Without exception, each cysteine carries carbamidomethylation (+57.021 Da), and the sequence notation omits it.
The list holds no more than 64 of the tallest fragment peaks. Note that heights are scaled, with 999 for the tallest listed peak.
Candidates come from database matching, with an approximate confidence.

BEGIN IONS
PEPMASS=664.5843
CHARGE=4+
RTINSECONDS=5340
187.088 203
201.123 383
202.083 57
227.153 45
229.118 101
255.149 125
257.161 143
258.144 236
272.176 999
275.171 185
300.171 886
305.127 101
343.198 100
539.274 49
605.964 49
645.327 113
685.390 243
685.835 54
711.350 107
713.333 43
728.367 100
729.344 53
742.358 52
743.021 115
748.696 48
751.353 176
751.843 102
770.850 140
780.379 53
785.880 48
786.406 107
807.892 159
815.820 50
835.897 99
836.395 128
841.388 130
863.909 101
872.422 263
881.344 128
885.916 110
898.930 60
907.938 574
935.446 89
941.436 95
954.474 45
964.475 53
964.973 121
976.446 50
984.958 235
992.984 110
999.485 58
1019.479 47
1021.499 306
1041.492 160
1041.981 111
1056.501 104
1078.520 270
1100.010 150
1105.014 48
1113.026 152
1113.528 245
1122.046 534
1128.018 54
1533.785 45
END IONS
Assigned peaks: none made
Potential peptides: not identified

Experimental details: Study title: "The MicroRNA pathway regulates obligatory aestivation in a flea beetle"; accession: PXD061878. The sample material stems from Psylliodes chrysocephalus. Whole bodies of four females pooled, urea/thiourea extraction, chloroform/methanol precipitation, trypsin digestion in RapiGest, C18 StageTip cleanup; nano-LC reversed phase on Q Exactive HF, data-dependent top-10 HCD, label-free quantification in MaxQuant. Proteolytic enzyme: trypsin. Precursors were fragmented using HCD.